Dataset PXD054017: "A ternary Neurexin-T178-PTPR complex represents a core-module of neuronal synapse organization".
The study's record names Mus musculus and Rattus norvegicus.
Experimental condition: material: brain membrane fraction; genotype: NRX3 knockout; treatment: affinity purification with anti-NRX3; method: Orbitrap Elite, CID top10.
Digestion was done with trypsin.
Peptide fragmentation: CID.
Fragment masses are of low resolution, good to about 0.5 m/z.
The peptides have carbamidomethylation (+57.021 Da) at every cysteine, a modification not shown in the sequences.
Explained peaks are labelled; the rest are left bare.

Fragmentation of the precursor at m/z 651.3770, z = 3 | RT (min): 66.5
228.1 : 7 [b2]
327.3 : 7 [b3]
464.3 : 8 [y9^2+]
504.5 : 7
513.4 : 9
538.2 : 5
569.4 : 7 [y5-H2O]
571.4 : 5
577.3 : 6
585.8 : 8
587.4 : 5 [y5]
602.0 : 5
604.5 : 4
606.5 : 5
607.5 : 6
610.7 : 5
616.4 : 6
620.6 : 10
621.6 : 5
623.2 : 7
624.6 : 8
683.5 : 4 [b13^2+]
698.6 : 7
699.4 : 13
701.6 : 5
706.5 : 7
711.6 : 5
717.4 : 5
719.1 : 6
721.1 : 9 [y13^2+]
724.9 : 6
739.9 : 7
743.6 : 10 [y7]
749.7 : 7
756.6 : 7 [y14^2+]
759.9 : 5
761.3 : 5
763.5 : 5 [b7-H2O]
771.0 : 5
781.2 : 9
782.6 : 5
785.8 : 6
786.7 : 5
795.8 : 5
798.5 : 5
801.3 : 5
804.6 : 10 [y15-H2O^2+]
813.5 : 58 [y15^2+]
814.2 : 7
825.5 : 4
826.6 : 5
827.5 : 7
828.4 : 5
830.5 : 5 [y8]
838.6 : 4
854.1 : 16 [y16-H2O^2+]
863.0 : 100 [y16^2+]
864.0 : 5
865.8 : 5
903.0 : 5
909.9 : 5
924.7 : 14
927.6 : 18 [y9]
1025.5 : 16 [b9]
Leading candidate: NLVNALREDPSGVILTLK
Reliability: high, 99%
Competing matches: none
Mods: none; Calculated mass: 1951.1102 Da; Precursor error: -0.5 ppm; Share of listed intensity explained: 50%; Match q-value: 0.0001; Precursor neutral mass: 1951.109 Da; Stretches of unproven order: N1-L2, L6-D9, G12-V13, I14-K18